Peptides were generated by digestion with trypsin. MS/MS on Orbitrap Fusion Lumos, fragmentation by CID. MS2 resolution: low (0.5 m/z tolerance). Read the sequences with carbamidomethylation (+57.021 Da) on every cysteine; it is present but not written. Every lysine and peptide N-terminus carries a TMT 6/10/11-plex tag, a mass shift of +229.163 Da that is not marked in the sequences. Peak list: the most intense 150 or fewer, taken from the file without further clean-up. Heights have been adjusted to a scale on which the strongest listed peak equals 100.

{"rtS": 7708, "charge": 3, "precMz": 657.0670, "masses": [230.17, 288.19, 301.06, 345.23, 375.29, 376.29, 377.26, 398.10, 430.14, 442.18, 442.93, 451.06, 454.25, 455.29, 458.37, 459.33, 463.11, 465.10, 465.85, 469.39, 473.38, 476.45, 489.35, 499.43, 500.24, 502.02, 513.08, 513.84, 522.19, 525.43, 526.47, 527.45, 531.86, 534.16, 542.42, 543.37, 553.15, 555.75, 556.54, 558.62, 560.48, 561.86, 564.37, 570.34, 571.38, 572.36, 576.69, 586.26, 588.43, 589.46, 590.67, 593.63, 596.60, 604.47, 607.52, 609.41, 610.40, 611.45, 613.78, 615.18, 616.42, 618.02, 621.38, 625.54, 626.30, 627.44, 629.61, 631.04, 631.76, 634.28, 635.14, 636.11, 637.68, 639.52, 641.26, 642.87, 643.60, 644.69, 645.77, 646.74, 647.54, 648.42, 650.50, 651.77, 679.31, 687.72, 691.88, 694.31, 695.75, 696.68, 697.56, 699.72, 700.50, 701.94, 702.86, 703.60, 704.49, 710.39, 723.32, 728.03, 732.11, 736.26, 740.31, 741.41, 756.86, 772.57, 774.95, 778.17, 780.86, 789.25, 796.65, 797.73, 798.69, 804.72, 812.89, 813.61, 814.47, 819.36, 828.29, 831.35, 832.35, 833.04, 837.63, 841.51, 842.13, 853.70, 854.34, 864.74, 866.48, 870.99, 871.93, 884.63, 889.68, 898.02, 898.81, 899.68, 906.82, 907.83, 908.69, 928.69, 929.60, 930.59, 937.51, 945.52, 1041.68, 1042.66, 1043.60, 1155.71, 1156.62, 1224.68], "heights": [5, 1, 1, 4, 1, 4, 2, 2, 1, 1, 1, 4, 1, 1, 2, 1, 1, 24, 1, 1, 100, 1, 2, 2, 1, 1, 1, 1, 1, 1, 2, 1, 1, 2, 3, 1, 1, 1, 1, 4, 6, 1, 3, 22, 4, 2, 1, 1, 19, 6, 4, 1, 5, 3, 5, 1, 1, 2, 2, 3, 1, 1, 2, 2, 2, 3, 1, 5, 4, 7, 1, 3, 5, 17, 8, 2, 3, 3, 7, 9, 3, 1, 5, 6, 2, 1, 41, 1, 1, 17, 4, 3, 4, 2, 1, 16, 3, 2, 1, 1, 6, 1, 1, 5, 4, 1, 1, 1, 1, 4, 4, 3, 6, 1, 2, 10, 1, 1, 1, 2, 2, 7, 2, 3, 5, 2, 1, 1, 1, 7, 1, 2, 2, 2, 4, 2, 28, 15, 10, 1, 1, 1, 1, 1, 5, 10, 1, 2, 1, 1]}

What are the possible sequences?
DLLKPIQDVNSLR [99%]

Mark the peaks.
b1 at 345.23, b2 at 458.37, b4(2+) at 465.10, y5-18 or b6(2+) at 570.34, y5 at 588.43, y5 iso1 at 589.46, b8(2+) at 691.88, y6 at 703.60, y6 iso1 at 704.49, b11(2+) at 841.51, y9 at 1041.68

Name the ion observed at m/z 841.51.
m/z: 841.51 | Ion: b11(2+) | Description: the first 11 residues (DLLKPIQDVNS), charge 2+

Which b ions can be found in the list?
b1, b2, b4, b8 and b11.

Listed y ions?
y5, y6 and y9.